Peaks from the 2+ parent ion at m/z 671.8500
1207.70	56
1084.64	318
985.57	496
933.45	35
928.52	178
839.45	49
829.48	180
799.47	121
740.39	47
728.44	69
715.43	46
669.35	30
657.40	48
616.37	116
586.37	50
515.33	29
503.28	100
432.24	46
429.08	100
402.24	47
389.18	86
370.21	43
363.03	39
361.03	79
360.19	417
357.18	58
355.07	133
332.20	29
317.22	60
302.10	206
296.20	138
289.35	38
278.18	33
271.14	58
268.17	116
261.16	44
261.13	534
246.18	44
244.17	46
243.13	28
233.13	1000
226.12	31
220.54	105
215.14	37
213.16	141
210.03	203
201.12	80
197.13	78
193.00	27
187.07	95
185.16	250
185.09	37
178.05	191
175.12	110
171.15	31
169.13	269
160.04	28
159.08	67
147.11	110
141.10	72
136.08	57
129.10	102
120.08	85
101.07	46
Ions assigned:
| m/z | ion |
|---|---|
| 175.12 | y1 +R |
| 402.24 | y3 +LN |
| 515.33 | y4 +I |
| 586.37 | y5 +A |
| 657.40 | y6 +A |
| 728.44 | y7 +A |
| 799.47 | y8 +A |
| 928.52 | y9 +E |
| 187.07 | b2 +DA |
| 302.10 | b3 +D |
| 159.08 | a2 |
Peptide matches:
#1 DADLEAAAAILNR | strong, 90%
Calculated monoisotopic mass: 1341.6888 Da; Explained intensity: 13%; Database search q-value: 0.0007; Neutral mass: 1341.685 Da; Residues whose order the peaks leave open: D1-A2, L11-N12

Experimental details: Proteins were digested with trypsin. Mass spectrometer: Orbitrap Fusion. Fragments with a clear isotope pattern were recalculated as singly charged ions.